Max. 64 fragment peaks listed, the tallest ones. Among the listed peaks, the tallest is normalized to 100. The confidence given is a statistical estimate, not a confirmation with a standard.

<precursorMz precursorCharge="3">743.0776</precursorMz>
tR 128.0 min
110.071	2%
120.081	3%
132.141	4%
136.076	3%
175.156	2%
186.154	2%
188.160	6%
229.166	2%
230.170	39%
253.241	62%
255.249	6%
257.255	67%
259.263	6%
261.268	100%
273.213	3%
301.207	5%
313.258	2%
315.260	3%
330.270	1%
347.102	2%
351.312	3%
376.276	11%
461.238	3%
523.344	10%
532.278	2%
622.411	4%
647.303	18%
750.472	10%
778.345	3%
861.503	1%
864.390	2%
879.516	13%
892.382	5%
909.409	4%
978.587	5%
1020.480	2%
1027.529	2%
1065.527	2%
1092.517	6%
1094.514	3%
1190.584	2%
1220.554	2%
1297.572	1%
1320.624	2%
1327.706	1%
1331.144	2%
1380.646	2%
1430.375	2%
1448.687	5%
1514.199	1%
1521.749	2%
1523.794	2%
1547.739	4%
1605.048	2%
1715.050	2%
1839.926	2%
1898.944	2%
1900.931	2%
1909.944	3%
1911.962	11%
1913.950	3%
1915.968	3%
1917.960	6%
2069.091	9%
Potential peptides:
#1 [TMT6plex]-AC[Carbamidomethyl]ADMNK[TMT6plex]VEGAVFK[TMT6plex] | near certain
Mods: a TMT 6/10/11-plex tag on the N-terminus, carbamidomethylation on C2, a TMT 6/10/11-plex tag on K7 and a TMT 6/10/11-plex tag on K14 | Elemental formula: C89[13C]12H166N21[15N]3O27S2 | Calculated monoisotopic mass: 2226.2109 Da | Species: Mytilus galloprovincialis | Order not fixed by the main ion series: G10-A11
Ion assignments: 120.081 is immonium F; 230.170 is whole tag; 273.213 is a1; 301.207 is b1; 376.276 is y1; 461.238 is b2; 523.344 is y2; 532.278 is b3; 622.411 is y3; 647.303 is b4; 750.472 is y5; 778.345 is b5; 861.503 is y6-H2O; 864.390 is a6; 879.516 is y6; 892.382 is b6; 978.587 is y7

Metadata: The specimen is from Mytilus galloprovincialis. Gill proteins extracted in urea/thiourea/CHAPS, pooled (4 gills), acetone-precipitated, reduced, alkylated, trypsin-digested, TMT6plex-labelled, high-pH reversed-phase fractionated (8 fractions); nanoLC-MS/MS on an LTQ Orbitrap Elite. Sample details: run type: fraction series; material: gills; mixed conditions: control, solvent control (acetone) and TDCPP 10 µg/L at 7 and 28 days; extract: high pH reversed-phase peptide fraction; fraction: fraction 6. Digestion enzyme: trypsin. These spectra were measured on LTQ Orbitrap Elite.